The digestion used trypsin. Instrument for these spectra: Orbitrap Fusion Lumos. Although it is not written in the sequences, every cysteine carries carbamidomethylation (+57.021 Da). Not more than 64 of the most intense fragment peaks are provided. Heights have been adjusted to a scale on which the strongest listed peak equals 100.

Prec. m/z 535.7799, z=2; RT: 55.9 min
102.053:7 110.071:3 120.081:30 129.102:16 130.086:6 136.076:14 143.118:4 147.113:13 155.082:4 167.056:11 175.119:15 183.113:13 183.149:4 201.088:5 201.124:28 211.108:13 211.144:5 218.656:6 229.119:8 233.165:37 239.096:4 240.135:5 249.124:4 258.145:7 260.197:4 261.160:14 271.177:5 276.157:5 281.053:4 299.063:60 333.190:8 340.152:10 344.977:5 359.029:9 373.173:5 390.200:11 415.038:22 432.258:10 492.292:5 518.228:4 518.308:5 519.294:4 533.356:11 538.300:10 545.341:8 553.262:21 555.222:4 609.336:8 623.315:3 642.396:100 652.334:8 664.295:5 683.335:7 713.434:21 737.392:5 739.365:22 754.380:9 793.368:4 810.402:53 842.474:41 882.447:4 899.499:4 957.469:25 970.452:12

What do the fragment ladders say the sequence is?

The precursor at m/z 535.7799, charge 2+, has a neutral mass of 1069.545 Da.

The y ions, taken from the C-terminus, build up from water plus a proton (19.018):
y1 147.113: +128.095 = K
y2 276.157: +129.044 = E
y3 390.200: +114.043 = N
y4 553.262: +163.062 = Y
y5 652.334: +99.072 = V
y6 739.365: +87.031 = S
y7 810.402: +71.037 = A
y8 957.469: +147.067 = F
Mass difference, last y ion to MH+: 113.08 = L/I

The peptide assignment is IFASVYNEK, for which the calculated mass is 1069.544 Da. The mass differences alone cannot distinguish L from I.

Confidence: 0.99
Fragment matches: 147.113: y1, 276.157: y2, 390.200: y3, 553.262: y4, 652.334: y5, 739.365: y6, 810.402: y7, 957.469: y8, 261.160: b2, 129.102: y1-18, 130.086: y1-17, 258.145: y2-18, 373.173: y3-17, 793.368: y7-17, 233.165: a2, 120.081: imm(F), 136.076: imm(Y)
Probable second peptide in the scan: EVEAPLVSAR/2 at m/z 535.80, with 175.119: y1, 229.119: b2, 333.190: y3, 432.258: y4, 545.341: y5, 642.396: y6, 713.434: y7, 842.474: y8